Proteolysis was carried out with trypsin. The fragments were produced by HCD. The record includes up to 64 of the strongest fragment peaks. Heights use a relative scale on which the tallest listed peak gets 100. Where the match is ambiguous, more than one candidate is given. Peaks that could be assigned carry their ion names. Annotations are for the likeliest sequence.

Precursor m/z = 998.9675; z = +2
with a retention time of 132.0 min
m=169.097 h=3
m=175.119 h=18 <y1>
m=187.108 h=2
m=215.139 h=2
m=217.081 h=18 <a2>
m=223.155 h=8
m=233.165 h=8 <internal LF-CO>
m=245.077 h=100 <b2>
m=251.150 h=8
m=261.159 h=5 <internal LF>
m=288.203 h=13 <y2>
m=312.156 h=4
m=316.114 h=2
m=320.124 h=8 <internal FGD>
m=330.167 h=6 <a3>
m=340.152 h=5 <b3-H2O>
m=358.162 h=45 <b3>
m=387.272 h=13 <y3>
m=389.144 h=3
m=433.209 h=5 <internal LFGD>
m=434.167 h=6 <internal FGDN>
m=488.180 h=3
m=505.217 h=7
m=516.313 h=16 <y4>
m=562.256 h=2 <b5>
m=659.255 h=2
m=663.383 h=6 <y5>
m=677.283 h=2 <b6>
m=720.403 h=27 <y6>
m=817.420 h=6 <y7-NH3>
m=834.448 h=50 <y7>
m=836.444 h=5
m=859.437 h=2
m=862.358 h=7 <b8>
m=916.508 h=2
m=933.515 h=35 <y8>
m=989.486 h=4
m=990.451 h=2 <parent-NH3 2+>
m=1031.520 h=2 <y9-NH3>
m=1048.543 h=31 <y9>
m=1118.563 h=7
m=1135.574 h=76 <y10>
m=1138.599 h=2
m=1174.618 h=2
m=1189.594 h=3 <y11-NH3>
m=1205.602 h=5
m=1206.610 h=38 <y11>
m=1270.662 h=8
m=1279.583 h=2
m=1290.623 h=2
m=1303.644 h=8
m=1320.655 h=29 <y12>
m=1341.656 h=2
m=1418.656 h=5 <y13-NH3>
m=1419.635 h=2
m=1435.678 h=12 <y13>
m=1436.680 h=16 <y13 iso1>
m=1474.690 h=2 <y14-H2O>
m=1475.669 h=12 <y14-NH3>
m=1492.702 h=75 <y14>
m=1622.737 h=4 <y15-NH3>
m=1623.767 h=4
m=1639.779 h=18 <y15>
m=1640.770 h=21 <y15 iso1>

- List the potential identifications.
  - DELFGDNASDVNGFEVLR, probability 99%

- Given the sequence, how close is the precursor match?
  The mass error is +1.5 ppm, as the calculated m/z is 998.9660.